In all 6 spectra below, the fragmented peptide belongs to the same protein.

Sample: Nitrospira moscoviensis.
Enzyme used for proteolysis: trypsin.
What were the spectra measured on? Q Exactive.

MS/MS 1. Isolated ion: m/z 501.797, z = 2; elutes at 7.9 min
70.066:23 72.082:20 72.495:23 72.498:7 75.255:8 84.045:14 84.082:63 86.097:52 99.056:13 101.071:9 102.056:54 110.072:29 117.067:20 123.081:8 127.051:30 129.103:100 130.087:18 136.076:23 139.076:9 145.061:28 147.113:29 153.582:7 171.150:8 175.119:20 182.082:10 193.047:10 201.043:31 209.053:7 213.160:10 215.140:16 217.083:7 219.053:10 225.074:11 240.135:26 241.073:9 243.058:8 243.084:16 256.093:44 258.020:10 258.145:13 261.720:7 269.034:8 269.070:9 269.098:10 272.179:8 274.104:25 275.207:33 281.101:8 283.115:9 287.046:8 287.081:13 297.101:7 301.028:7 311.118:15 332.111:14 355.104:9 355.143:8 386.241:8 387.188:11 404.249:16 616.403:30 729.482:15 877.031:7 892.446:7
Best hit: GSELIVEKK
Estimated confidence: 99%
Also possible: n/a
Fragment assignments: 72.082 imm(V); 84.045 imm(E-H2O); 84.082 imm(K-NH3); 86.097 imm(L/I); 102.056 imm(E); 117.067 a2; 127.051 b2-H2O; 129.103 y1-H2O; 130.087 y1-NH3; 145.061 b2; 147.113 y1; 256.093 b3-H2O; 274.104 b3; 275.207 y2; 386.241 y3-H2O; 387.188 b4; 404.249 y3; 616.403 y5; 729.482 y6

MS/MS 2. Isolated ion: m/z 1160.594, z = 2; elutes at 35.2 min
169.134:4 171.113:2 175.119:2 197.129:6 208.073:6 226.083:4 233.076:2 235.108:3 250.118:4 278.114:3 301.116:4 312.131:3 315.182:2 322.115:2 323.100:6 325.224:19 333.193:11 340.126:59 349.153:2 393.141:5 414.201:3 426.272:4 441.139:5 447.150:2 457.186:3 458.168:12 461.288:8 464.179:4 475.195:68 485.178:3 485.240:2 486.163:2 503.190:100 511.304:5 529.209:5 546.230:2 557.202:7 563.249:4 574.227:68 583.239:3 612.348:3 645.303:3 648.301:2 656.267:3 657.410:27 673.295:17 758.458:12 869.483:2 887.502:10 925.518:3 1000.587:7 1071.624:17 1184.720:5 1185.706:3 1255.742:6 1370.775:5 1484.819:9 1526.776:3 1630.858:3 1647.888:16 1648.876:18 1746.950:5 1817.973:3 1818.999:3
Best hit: [-17.0265]-QNNYAVYNDAIAIETPVKWK
Estimated confidence: 90%
Also possible: n/a
Fragment assignments: 169.134 internal PV-CO; 171.113 internal AV; 197.129 internal PV; 208.073 b2-H2O; 226.083 b2; 235.108 internal YA; 250.118 internal NY-CO; 278.114 internal NY; 301.116 internal NDA; 312.131 a3; 315.182 y2-H2O; 322.115 b3-H2O; 323.100 b3-NH3; 325.224 internal PVK; 333.193 y2; 340.126 b3; 349.153 internal NYA; 393.141 internal YND; 414.201 internal NDAI; 426.272 internal TPVK; 461.288 y3; 464.179 internal YNDA; 475.195 a4; 485.178 b4-H2O; 486.163 b4-NH3; 503.190 b4; 511.304 internal PVKW; 546.230 a5; 557.202 b5-NH3; 574.227 b5; 645.303 a6; 656.267 b6-NH3; 657.410 y5; 673.295 b6; 758.458 y6; 869.483 y7-H2O; 887.502 y7; 1000.587 y8; 1071.624 y9; 1255.742 y11; 1370.775 y12; 1484.819 y13; 1630.858 y14-NH3; 1647.888 y14; 1746.950 y15; 1817.973 y16

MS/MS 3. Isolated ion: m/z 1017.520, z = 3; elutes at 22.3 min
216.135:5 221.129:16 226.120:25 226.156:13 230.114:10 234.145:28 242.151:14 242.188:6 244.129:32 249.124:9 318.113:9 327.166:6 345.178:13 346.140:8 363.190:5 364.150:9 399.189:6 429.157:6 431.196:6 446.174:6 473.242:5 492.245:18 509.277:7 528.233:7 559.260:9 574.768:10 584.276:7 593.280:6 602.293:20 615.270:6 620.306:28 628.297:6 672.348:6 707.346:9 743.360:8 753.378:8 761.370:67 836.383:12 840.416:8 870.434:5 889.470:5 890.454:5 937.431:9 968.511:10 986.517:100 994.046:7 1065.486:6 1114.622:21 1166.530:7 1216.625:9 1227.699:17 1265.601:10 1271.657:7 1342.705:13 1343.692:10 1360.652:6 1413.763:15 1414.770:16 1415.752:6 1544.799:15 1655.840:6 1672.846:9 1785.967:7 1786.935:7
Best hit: FTDKQSETQTVLQMADLKPKPATEESK
Estimated confidence: 99%
Also possible: n/a
Fragment assignments: 216.135 y2-H2O; 221.129 a2; 226.156 internal KP; 230.114 internal TQ; 234.145 y2; 242.151 internal LQ; 242.188 internal LK; 244.129 internal DK; 249.124 b2; 318.113 internal MAD; 345.178 y3-H2O; 346.140 b3-H2O; 363.190 y3; 364.150 b3; 399.189 internal PATE; 431.196 internal MADL; 446.174 internal QMAD; 492.245 b4; 528.233 internal PATEE; 574.768 b10-H2O++; 593.280 y5; 602.293 b5-H2O; 620.306 b5; 707.346 b6; 743.360 y7-H2O; 761.370 y7; 836.383 b7; 889.470 y8; 937.431 b8; 968.511 y9-H2O; 986.517 y9; 1065.486 b9; 1114.622 y10; 1166.530 b10; 1227.699 y11; 1265.601 b11; 1271.657 b23-NH3++; 1342.705 y12; 1413.763 y13; 1414.770 y13 isotope; 1544.799 y14; 1655.840 y15-NH3; 1672.846 y15; 1785.967 y16

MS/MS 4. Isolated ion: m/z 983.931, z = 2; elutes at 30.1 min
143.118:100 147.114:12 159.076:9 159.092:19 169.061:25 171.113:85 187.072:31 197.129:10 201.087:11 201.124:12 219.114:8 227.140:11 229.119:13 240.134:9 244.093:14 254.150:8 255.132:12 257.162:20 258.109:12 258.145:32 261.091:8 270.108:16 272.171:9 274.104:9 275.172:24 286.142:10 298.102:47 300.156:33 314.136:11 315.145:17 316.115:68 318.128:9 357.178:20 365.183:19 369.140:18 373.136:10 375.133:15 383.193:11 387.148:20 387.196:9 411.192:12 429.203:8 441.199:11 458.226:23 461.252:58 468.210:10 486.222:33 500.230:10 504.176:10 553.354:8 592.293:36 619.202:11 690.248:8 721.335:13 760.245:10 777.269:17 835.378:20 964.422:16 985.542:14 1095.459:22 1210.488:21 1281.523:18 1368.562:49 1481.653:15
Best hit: AVEGEISADMENEMWQK
Estimated confidence: 99%
Also possible: n/a
Fragment assignments: 143.118 a2; 147.114 y1; 159.076 internal SA; 159.092 imm(W); 169.061 internal EG-H2O; 171.113 b2; 187.072 internal EG; 201.124 internal IS; 229.119 internal VE; 244.093 internal EN; 257.162 y2-H2O; 258.145 y2-NH3; 261.091 internal ME; 274.104 internal SAD; 275.172 y2; 286.142 internal VEG; 298.102 internal EGE-H2O; 300.156 b3; 315.145 internal WQ; 316.115 internal EGE; 318.128 internal MW; 357.178 b4; 373.136 internal ENE; 375.133 internal MEN; 458.226 a5; 461.252 y3; 468.210 b5-H2O; 486.222 b5; 504.176 internal MENE; 592.293 y4; 721.335 y5; 835.378 y6; 964.422 y7; 1095.459 y8; 1210.488 y9; 1281.523 y10; 1368.562 y11; 1481.653 y12

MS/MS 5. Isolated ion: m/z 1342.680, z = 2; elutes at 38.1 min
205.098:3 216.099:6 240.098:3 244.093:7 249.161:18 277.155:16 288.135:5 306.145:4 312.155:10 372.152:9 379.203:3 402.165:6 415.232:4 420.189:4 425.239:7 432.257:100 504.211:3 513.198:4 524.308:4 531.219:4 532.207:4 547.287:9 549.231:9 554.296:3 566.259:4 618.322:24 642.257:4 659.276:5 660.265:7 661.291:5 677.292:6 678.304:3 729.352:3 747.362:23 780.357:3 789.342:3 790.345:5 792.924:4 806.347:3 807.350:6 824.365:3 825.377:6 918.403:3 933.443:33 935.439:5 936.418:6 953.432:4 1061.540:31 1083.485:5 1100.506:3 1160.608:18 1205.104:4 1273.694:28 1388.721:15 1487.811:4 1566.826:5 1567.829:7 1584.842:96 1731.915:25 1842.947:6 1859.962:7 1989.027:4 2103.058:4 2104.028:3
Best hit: YLFGTNEQFPVDIVKWEADGSIR
Estimated confidence: 99%
Also possible: n/a
Fragment assignments: 205.098 internal FG; 216.099 internal TN; 244.093 internal NE; 249.161 a2; 277.155 b2; 288.135 internal FGT-H2O; 306.145 internal FGT; 312.155 internal PVD; 372.152 internal NEQ; 402.165 internal GTNE; 415.232 y4-NH3; 420.189 internal FGTN; 425.239 internal PVDI; 432.257 y4; 524.308 internal PVDIV; 547.287 y5; 618.322 y6; 729.352 y7-H2O; 747.362 y7; 792.924 y14++; 825.377 b7; 933.443 y8; 936.418 b8-NH3; 953.432 b8; 1061.540 y9; 1083.485 b9-NH3; 1100.506 b9; 1160.608 y10; 1273.694 y11; 1388.721 y12; 1566.826 y14-H2O; 1567.829 y14-NH3; 1584.842 y14; 1731.915 y15; 1842.947 y16-NH3; 1859.962 y16; 1989.027 y17; 2103.058 y18

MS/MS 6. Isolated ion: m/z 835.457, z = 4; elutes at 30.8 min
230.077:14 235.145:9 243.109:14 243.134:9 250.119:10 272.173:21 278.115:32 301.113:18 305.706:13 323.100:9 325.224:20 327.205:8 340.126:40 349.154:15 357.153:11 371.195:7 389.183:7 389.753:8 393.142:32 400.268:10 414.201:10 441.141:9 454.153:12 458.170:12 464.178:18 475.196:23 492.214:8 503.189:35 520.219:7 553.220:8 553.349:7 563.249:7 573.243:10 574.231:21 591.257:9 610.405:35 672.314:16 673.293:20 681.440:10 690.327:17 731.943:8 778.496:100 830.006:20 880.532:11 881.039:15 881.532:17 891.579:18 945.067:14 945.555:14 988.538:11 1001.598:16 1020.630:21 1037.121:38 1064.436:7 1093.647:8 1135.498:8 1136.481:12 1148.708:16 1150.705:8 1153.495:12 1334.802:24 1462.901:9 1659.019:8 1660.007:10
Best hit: QNNYAVYNDAIAIETPVKWKELPAPIKPR
Estimated confidence: 99%
Also possible: n/a
Fragment assignments: 230.077 internal ND; 243.109 b2; 243.134 internal IE; 250.119 internal NY-CO; 272.173 y2; 278.115 internal NY; 301.113 internal NDA; 305.706 y5++; 325.224 internal PVK; 340.126 b3-NH3; 349.154 internal NYA; 357.153 b3; 371.195 internal DAIA; 389.753 y7++; 393.142 internal YND; 400.268 y3; 414.201 internal NDAI; 464.178 internal YNDA; 492.214 internal VYND; 503.189 b4-NH3; 520.219 b4; 573.243 b5-H2O; 574.231 b5-NH3; 591.257 b5; 610.405 y5; 672.314 b6-H2O; 673.293 b6-NH3; 681.440 y6; 690.327 b6; 731.943 y12++; 778.496 y7; 830.006 y14++; 880.532 y15++; 881.039 y15++ isotope; 891.579 y8; 945.067 y16++; 1001.598 y17++; 1020.630 y9; 1037.121 y18++; 1064.436 b9-H2O; 1093.647 y19++; 1135.498 b10-H2O; 1136.481 b10-NH3; 1148.708 y10; 1153.495 b10; 1334.802 y11; 1462.901 y12; 1659.019 y14

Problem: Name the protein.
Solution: Putative Nitrite oxidoreductase, cytochrome c containing membrane subunit (NITMOv2_3640, A0A0K2GHE3).

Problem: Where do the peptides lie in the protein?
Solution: FTDKQSETQTVLQMADLKPKPATEESK (162-188), GSELIVEKK (191-199), AVEGEISADMENEMWQK (313-329), QNNYAVYNDAIAIETPVKWK (412-431), QNNYAVYNDAIAIETPVKWKELPAPIKPR (412-440), YLFGTNEQFPVDIVKWEADGSIR (441-463).

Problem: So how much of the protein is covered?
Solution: Residue count: 105 covered of 591 total (18%).